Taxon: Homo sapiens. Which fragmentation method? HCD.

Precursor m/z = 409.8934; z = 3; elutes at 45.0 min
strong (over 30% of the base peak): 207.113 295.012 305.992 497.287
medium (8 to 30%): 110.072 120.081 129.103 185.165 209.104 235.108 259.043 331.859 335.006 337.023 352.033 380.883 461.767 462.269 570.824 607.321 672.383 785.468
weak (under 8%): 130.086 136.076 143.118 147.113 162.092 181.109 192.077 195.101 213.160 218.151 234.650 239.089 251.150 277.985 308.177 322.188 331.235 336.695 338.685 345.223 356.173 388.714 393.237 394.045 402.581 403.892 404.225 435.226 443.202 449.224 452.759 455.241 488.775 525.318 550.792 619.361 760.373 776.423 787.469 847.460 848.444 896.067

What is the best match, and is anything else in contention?
1) SFAHIFGHIAK (99%)

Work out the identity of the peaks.
immonium H (110.072); immonium F (120.081); y1-H2O (129.103); y1-NH3 (130.086); y1 (147.113); internal AH-CO (181.109); a2 (207.113); internal AH (209.104); y2 (218.151); y4^2 (234.650); b2 (235.108); internal HI (251.150); internal AHI (322.188); y3 (331.235); y9^3 (331.859); y6^2 (336.695); internal FAH (356.173); y10^3 (380.883); y7^2 (393.237); parent-H2O^3 (403.892); parent-H2O^3 13C (404.225); b4 (443.202); b8^2 (449.224); internal HIFG (455.241); y8^2 (461.767); y8^2 13C (462.269); y9-NH3^2 (488.775); y9^2 (497.287); y5 (525.318); y10^2 (570.824); y6 (672.383); b7 (760.373); y7 (785.468)